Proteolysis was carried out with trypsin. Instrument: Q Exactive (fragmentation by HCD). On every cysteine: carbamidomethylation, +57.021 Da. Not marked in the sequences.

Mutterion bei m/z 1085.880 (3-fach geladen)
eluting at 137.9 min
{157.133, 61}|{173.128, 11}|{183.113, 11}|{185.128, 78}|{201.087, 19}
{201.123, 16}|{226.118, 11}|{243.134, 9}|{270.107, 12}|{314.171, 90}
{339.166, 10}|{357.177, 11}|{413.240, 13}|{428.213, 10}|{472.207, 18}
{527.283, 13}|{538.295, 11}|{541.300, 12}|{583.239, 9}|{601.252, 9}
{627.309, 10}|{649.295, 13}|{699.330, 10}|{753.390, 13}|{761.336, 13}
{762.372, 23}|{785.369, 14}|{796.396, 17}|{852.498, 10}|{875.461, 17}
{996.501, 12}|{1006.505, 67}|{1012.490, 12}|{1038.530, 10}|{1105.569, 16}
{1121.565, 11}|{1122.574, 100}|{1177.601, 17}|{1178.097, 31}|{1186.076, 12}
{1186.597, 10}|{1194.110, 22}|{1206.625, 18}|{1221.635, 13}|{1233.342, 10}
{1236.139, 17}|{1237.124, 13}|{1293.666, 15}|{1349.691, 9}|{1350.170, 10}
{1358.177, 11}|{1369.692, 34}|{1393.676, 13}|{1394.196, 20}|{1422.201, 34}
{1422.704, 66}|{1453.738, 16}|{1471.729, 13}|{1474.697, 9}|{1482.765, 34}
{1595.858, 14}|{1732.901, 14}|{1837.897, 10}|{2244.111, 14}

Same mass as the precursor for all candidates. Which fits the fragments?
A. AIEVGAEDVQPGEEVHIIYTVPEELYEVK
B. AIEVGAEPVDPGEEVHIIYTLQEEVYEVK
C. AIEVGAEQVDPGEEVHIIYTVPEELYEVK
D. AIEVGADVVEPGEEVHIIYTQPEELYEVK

A.

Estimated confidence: high, 99%
Annotated peaks: 157.133 a2, 173.128 int. TV-CO, 183.113 int. TV-H2O, 185.128 b2, 201.087 int. AE, 201.123 int. TV, 226.118 int. QP, 243.134 int. IE, 314.171 b3, 357.177 int. EVGA, 413.240 b4, 472.207 int. EDVQ, 538.295 y4, 541.300 b6, 649.295 int. PGEEVH, 761.336 int. PEELYE, 785.369 b8, 1006.505 y8, 1012.490 b10, 1105.569 y9, 1122.574 y19^2, 1177.601 y20-H2O^2, 1178.097 y20-NH3^2, 1186.597 y20^2, 1206.625 y10, 1236.139 y21^2, 1293.666 y22^2, 1358.177 y23^2, 1369.692 y11, 1393.676 y24^2, 1422.201 y25^2, 1422.704 y25^2 iso1, 1471.729 y26^2, 1482.765 y12, 1595.858 y13, 1732.901 y14, 2244.111 y19